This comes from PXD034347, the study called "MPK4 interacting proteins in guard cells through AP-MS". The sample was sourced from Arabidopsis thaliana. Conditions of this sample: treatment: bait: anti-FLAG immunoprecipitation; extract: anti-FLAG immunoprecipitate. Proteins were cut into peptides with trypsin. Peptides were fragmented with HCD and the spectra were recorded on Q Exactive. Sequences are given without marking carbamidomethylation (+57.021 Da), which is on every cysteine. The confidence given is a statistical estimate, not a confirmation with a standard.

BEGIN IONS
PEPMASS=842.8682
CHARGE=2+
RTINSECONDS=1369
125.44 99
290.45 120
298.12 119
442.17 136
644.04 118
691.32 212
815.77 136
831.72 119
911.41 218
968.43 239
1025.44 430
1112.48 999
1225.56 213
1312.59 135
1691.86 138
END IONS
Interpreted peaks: y(9) = 691.32, y(11) = 911.41, y(12) = 968.43, y(13) = 1025.44, y(14) = 1112.48, y(15) = 1225.56, y(16) = 1312.59, b(5)-H2O = 298.12, b(7)-H2O = 442.17
Possible peptides:
  GSGGGGSISGGGYGSGGGSGGR (probable, 90%)
Formula: C64H101N25O29; Monoisotopic mass: 1683.7197 Da; Error: +1.3 ppm; Backbone bonds with an ion: 7 of 21; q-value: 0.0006; Source protein: Keratin, type II cytoskeletal 2 epidermal (KRT2, P35908); Position in protein: 551-572